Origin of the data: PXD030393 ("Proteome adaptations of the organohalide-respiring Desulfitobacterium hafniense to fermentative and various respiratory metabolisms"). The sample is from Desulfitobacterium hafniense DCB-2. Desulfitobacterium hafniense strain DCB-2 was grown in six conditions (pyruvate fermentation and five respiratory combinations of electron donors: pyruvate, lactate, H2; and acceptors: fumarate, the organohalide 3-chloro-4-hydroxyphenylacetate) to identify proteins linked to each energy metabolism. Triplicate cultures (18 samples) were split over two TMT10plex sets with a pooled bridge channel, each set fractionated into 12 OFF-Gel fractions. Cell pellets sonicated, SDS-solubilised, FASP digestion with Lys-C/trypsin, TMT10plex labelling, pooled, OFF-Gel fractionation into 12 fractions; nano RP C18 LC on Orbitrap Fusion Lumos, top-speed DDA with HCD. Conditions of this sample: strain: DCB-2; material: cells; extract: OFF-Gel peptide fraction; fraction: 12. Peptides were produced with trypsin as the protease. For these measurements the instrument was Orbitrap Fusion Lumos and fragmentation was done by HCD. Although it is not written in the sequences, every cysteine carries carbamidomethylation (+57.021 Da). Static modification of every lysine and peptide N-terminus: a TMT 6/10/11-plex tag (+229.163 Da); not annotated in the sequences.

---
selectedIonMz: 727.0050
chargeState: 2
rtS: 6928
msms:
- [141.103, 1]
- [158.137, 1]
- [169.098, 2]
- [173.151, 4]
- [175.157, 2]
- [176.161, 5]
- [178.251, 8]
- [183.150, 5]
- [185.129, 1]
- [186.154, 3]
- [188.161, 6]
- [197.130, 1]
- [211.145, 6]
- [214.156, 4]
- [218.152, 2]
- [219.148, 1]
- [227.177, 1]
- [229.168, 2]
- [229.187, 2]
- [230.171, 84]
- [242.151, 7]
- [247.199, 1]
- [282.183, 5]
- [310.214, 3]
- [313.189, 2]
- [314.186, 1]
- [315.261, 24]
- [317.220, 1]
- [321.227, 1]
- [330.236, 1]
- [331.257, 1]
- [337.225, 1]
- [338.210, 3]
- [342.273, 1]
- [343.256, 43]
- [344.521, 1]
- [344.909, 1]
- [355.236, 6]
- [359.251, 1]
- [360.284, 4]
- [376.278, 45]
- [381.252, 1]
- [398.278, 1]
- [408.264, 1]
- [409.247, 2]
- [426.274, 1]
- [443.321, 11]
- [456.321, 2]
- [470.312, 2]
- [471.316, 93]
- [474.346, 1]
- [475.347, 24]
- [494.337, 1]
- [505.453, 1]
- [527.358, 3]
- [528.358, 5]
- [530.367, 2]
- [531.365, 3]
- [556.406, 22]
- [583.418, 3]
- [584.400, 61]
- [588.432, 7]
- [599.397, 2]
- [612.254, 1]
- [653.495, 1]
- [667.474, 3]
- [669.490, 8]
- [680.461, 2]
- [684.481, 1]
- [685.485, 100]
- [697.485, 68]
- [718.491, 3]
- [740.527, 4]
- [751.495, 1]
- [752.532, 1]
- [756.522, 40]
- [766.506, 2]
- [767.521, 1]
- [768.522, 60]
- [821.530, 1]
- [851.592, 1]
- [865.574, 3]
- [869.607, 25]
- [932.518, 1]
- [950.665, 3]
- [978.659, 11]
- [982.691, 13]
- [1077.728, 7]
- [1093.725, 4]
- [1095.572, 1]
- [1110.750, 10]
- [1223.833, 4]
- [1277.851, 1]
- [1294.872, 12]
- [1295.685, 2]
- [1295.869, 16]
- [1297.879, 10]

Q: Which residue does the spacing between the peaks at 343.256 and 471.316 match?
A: Spacing 128.060 -> glutamine (Q), residue mass 128.059.

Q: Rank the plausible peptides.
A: LQILAPLVK [confident]

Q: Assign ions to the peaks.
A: 685.485 y_4, 471.316 b_2, 230.171 tag ion, 697.485 b_4, 584.400 b_3, 768.522 b_5, 376.278 y_1, 343.256 b_1, 756.522 y_5, 869.607 y_6, 315.261 a_1, 475.347 y_2, 556.406 a_3, 982.691 y_7, 443.321 a_2, 978.659 b_7, 1110.750 y_8, 669.490 a_4, 242.151 internal-QI, 588.432 y_3, 1077.728 b_8, 211.145 internal-PL, 355.236 internal-QIL, 183.150 internal-PL-CO, 282.183 internal-LAP, 1093.725 y_8-NH3, 214.156 internal-QI-CO, 740.527 a_5, 950.665 a_7, 310.214 internal-PLV, 865.574 b_6, 718.491 precursor-NH3²⁺, 667.474 y_4-H2O, 169.098 internal-AP, 680.461 b_4-NH3, 227.177 internal-IL, 426.274 internal-QILA, 381.252 internal-APLV, 751.495 b_5-NH3, 185.129 internal-LA, 141.103 internal-AP-CO, 359.251 y_1-NH3